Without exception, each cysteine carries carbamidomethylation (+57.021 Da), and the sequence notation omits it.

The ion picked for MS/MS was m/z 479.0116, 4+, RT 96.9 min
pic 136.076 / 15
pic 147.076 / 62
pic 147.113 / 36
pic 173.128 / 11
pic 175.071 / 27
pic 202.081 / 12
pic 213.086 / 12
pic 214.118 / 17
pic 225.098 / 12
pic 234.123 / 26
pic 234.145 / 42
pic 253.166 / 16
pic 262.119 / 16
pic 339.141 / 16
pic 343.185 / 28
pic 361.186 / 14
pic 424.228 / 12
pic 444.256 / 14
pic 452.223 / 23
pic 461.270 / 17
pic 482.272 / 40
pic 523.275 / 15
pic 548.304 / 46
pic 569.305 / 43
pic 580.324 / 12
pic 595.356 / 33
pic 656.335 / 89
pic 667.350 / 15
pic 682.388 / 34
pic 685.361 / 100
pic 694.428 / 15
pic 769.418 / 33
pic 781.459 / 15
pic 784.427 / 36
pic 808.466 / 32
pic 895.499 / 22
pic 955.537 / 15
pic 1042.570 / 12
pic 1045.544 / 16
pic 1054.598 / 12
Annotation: 147.113: y1+ | 234.145: y2+ | 461.270: y4+ | 548.304: y5+ | 685.361: y6+ | 343.185: y6++ | 784.427: y7+ | 1045.544: y9+ | 523.275: y9++ | 580.324: y15+++ | 175.071: b2+ | 444.256: b4+ | 656.335: b6+ | 769.418: b7+ | 667.350: y6-H2O+ | 214.118: b4-NH3++ | 147.076: a2+ | 202.081: int(SN) | 213.086: int(PD) | 225.098: int(HS) | 234.123: int(NF-CO) | 262.119: int(NF) | 339.141: int(HSN) | 361.186: int(VNF) | 452.223: int(HSNI) | 482.272: int(IRPD)
Call: SSIRPDIVNFVHSNISK
Estimated confidence: confident, 99%
Modifications: none; Elemental formula: C84H137N25O26; Precursor error: +0.3 ppm; From protein: Large ribosomal subunit protein uL4 C-terminal domain-containing protein (LOC100786828, I1L8R1); Residues: 34-50; Organism: Glycine max; Observed mass: 1912.017 Da

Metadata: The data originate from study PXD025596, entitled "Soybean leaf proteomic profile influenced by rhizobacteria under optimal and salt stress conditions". Sample organism: Glycine max. Experimental condition: material: leaf; setting: growth chamber, vermiculite; time: 28 days after planting. The enzyme used for digestion was trypsin. The experiment used Q Exactive HF as its mass spectrometer.